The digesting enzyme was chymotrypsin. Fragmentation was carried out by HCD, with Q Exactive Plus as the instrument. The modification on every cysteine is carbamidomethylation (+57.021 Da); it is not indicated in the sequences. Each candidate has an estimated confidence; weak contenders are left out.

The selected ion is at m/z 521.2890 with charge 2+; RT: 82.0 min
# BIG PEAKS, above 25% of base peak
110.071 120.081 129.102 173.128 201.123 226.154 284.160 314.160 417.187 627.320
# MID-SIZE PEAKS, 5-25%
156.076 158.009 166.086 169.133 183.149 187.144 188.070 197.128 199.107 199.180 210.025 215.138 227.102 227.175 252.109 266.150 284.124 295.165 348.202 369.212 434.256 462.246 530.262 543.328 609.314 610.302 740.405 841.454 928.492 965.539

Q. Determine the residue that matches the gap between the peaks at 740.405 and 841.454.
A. Peak-to-peak difference 101.049; matches threonine (T), residue mass 101.048.

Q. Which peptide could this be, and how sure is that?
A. LSTLPIHNF
Probability: 99%

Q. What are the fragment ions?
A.
- 166.09: y_1
- 417.19: y_3
- 530.26: y_4
- 627.32: y_5
- 314.16: y_5^2
- 740.41: y_6
- 841.45: y_7
- 928.49: y_8
- 201.12: b_2
- 610.30: y_5-NH3
- 284.16: b_3-H2O
- 173.13: a_2
- 187.14: internal TL-CO
- 197.13: internal TL-H2O
- 215.14: internal TL
- 252.11: internal HN
- 348.20: internal PIH
- 462.25: internal PIHN
- 110.07: H immonium
- 120.08: F immonium

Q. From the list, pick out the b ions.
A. b2.

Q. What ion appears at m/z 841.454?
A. Ion: y_7. m/z: 841.454. Corresponds to the last 7 residues (TLPIHNF), charge 1+.